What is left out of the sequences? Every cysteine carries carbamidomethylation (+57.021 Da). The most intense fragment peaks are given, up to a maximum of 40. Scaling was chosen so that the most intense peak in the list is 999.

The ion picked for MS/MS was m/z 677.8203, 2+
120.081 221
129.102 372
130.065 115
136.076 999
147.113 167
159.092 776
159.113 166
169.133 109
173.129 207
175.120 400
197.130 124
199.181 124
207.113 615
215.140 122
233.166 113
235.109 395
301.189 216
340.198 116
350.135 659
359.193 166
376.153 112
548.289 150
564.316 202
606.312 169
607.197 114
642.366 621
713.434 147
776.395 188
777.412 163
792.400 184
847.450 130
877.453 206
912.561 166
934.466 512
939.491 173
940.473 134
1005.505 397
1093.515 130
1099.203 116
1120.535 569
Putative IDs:
* YADAGTVQ[Deamidated]EMLR	high, 99%
Modifications: deamidation on Q8
Error: +1.9 ppm
Share of listed intensity explained: 47%
Organism: Homo sapiens
Fragment annotation:
imm. Y: 136.076
y1: 175.120
a2: 207.113
b2: 235.109
b3: 350.135
y4: 548.289
y6: 776.395
y7: 877.453
y8: 934.466
y9: 1005.505
y10: 1120.535

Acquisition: Sample species: Homo sapiens. Enzymatic digestion was performed using trypsin. Dissociation method: HCD.